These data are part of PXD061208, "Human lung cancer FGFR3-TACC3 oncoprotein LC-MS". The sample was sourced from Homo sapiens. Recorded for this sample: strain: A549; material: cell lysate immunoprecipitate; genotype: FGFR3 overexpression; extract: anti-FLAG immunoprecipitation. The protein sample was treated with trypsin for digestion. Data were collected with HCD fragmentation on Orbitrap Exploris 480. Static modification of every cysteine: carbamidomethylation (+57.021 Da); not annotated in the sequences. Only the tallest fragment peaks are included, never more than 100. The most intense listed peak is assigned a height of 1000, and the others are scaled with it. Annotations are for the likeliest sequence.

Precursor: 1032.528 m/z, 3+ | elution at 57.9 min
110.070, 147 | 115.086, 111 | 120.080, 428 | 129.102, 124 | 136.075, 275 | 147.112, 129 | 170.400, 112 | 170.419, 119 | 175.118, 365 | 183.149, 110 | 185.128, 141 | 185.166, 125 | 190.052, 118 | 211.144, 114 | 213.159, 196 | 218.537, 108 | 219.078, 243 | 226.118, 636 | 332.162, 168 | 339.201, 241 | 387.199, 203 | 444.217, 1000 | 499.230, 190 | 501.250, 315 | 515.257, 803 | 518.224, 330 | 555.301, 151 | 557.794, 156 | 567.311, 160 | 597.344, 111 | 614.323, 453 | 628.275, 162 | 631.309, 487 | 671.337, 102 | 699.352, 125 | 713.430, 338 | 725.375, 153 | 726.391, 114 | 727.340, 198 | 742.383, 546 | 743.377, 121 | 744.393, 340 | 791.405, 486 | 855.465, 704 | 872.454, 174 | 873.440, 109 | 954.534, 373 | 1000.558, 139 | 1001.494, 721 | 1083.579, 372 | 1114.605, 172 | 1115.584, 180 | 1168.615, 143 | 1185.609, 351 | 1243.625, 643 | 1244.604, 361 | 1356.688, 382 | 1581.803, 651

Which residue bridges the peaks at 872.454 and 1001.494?
Spacing 129.040 -> glutamate (E), residue mass 129.043.

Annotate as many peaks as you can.
175.118 = y1, 185.128 = internal-AL, 185.166 = internal-VL-CO, 213.159 = internal-VL, 219.078 = b2, 226.118 = internal-PQ, 332.162 = b3, 339.201 = internal-PQL, 387.199 = y3, 444.217 = y4, 499.230 = internal-PQLC, 515.257 = y5, 518.224 = b5, 567.311 = b6-CH4SO, 614.323 = y6, 628.275 = internal-PQLCE, 631.309 = b6, 726.391 = b7-H2O, 727.340 = internal-PQLCEV, 742.383 = y7, 744.393 = b7, 791.405 = y14++, 855.465 = y8, 872.454 = b8, 954.534 = y9, 1001.494 = b9, 1083.579 = y10, 1185.609 = b11, 1356.688 = y12, 1581.803 = y14

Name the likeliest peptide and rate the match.
M[Oxidation]ALDALLQEIALSEPQLCEVLQVAGPDR (prob. 0.99)